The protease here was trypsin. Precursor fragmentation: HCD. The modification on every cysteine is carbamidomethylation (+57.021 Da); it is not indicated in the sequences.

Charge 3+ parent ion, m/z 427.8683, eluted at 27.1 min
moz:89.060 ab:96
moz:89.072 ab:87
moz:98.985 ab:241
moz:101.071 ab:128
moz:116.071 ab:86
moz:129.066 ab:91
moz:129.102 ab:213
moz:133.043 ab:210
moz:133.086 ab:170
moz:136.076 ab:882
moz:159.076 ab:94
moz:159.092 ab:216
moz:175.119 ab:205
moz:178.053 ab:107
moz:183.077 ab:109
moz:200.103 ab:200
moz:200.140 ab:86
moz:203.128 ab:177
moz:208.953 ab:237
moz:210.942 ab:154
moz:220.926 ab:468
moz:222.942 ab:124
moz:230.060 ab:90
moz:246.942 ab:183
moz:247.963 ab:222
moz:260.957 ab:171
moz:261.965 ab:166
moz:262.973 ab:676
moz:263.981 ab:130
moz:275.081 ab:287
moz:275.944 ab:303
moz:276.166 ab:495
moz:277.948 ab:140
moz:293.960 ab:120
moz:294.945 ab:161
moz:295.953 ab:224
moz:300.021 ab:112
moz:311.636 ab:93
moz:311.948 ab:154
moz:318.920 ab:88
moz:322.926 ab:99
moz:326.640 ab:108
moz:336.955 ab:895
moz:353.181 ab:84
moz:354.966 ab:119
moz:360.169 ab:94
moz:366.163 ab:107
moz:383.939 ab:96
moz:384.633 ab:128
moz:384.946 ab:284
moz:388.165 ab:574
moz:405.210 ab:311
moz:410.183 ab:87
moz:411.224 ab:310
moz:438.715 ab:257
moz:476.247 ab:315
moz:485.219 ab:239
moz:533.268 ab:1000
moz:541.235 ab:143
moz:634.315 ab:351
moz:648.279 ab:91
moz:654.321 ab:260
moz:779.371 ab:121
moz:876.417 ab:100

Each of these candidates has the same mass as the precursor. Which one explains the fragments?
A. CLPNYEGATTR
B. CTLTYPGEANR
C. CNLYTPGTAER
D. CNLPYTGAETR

(D)
Matched b and y ion counts: 5 for A, 1 for B, 5 for C and 10 for D.

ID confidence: 0.99
Peaks accounted for:
* 533.268 = y5
* 136.076 = immonium Y
* 388.165 = b3
* 276.166 = y2
* 634.315 = y6
* 476.247 = y4
* 405.210 = y3
* 275.081 = b2
* 438.715 = y8-H2O++
* 485.219 = b4
* 133.043 = a1
* 175.119 = y1
* 779.371 = y7-H2O
* 876.417 = y8-H2O
* 360.169 = a3
* 648.279 = b5